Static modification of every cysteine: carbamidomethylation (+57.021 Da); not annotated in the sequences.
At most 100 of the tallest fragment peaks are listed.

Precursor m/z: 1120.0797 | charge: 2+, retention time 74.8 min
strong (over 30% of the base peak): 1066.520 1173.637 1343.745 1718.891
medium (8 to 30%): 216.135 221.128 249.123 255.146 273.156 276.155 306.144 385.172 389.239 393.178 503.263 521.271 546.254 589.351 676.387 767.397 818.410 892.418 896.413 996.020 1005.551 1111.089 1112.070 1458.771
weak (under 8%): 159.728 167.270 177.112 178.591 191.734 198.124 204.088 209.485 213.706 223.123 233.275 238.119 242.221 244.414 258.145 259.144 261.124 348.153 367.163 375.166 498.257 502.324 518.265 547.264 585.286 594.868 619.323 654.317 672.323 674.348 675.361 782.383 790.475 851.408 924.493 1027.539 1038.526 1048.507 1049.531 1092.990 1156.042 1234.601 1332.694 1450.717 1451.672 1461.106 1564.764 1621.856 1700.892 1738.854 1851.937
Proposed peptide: TFGSKPYDGIPASEISSILEK [confident]
PTMs: none
Formula: C101H159N23O34
Theoretical neutral mass: 2238.1420 Da
Intensity explained: 79%
Bond coverage: 13 of 20
Protein's organism: Homo sapiens
Order taken from the database: T1-F2, P6-Y7, G9-I10, P11-A12, S13-I15, E20-K21
Fragment assignments:
198.124	int. SK-H2O
216.135	int. SK
221.128	a2
249.123	b2
255.146	int. GSK-H2O
258.145	y2-H2O
261.124	int. PY
273.156	int. GSK
276.155	y2
306.144	b3
375.166	b4-H2O
385.172	int. PASE
389.239	y3
393.178	b4
498.257	int. PASEI
502.324	y4
503.263	b5-H2O
521.271	b5
546.254	int. PYDGI
585.286	int. PASEIS
589.351	y5
676.387	y6
782.383	b15 2+
896.413	b8
996.020	y19 2+
1005.551	y9
1038.526	a10
1048.507	b10-H2O
1066.520	b10
1173.637	y11
1234.601	b12
1343.745	y13
1458.771	y14
1700.892	y16-H2O
1718.891	y16

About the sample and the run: The sample analysed here came from Homo sapiens. Fragmentation type: HCD.